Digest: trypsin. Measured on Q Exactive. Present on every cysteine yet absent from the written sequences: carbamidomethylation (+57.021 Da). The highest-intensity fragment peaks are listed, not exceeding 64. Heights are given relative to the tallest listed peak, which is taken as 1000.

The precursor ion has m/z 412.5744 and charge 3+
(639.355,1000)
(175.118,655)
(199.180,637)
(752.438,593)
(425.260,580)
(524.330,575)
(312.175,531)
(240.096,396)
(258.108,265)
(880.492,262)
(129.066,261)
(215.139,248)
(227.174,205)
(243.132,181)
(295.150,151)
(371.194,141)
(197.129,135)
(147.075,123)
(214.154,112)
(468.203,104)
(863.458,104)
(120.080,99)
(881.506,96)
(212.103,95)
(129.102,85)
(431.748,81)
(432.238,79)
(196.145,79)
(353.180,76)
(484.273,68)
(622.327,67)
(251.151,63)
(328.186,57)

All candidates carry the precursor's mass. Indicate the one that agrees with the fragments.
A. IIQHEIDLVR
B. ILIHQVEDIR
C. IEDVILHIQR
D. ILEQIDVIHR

Candidate D.

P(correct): 99%
Fragment annotation:
175.118	y_1
312.175	y_2
425.260	y_3
524.330	y_4
639.355	y_5
752.438	y_6
880.492	y_7
227.174	b_2
484.273	b_4
295.150	y_2-NH3
622.327	y_5-NH3
863.458	y_7-NH3
431.748	y_7-H2O++
432.238	y_7-NH3++
199.180	a_2
215.139	int LE-CO
240.096	int EQ-H2O
243.132	int LE
251.151	int IH
258.108	int EQ
328.186	int IDV